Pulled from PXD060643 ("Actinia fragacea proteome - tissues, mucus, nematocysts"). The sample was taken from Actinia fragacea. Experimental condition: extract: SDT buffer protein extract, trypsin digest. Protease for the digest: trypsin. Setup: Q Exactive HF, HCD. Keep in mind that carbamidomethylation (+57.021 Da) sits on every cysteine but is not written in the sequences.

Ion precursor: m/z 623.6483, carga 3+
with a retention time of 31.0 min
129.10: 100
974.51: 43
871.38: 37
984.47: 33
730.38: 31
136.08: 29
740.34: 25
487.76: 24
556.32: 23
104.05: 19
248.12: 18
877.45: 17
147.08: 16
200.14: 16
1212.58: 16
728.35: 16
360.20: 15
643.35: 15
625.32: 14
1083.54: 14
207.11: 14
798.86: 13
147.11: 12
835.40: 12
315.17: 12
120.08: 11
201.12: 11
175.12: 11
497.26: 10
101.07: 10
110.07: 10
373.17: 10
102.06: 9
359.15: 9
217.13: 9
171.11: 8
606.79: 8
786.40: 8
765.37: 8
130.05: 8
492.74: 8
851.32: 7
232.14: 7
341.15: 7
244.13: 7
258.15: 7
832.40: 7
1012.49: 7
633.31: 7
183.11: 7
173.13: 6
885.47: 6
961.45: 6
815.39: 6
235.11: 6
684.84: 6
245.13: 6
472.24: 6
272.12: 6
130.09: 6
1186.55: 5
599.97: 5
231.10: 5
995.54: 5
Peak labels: y1 +R = 175.12, y2 +G = 232.14, y3 +Q = 360.20, y4 +H = 497.26, y5 +Q = 625.32, y6 +D = 740.34, y7 +M = 871.38, y8 +L = 984.47, y8(2+) = 492.74, y9 +V = 1083.54, y10 +E = 1212.58, y10(2+) = 606.79, y12(2+) +GV = 684.84, y13(2+) +S = 728.35, y15(2+) +DV = 835.40, y16(3+) +K = 599.97, b2 +AK = 200.14, b3 +D = 315.17, b8 = 786.40, b9 +V = 885.47, b2-NH3 = 183.11, VSG internal = 244.13, DVSG internal = 359.15, SGVE internal = 373.17, immonium Q = 101.07, immonium E = 102.06, immonium M = 104.05, immonium H = 110.07
Peptide call: AKDVSGVEVLMDQHQGR
How sure: secure, 99%
Modified residues: none
Molecular formula: C77H129N25O27S
Explained intensity: 41%
Bonds covered: 15 of 16